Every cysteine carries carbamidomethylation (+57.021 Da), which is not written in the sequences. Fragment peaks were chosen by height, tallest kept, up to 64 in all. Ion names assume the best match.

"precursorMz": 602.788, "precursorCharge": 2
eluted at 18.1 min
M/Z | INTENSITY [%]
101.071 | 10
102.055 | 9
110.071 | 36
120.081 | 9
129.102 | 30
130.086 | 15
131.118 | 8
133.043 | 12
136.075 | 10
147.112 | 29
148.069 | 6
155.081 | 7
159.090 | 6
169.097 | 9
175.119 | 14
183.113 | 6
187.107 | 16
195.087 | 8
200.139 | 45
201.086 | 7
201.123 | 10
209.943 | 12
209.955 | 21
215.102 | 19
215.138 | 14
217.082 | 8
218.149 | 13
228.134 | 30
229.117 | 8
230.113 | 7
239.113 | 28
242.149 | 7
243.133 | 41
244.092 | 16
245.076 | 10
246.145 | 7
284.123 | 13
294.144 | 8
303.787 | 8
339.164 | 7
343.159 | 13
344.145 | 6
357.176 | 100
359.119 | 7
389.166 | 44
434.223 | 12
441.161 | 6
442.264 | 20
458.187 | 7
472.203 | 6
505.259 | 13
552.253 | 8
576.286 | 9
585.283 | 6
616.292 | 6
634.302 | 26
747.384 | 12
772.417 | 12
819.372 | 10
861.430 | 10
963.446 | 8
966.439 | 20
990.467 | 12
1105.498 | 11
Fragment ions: 147.112 is y1, 218.149 is y2, 434.223 is y4, 505.259 is y5, 634.302 is y6, 747.384 is y7, 861.430 is y8, 990.467 is y9, 1105.498 is y10, 215.102 is b2, 344.145 is b3, 458.187 is b4, 129.102 is y1-H2O, 130.086 is y1-NH3, 200.139 is y2-H2O, 201.123 is y2-NH3, 616.292 is y6-H2O, 441.161 is b4-NH3, 187.107 is a2, 339.164 is internal ENI-H2O, 357.176 is internal ENI, 359.119 is internal DEN, 472.203 is internal DENI, 102.055 is immonium E
ID: VDENIEASEAK
Posterior probability: 0.99
Competing matches: n/a
Modifications: none | Molecular formula: C49H81N13O22 | Calculated monoisotopic mass: 1203.5619 Da | Intensity explained: 44% | Backbone bonds with an ion: 9 of 10 | Observed mass: 1203.561 Da | Order not fixed by the main ion series: S8-E9

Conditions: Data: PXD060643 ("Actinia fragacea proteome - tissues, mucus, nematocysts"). Sample from Actinia fragacea. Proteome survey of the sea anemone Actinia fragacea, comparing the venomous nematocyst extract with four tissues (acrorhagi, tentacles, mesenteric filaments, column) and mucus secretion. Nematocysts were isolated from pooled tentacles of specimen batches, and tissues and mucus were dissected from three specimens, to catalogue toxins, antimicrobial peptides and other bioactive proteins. The sample: extract: SDT buffer protein extract, trypsin digest. Digestion enzyme: trypsin. Tandem mass spectra were obtained on Q Exactive HF by means of HCD fragmentation.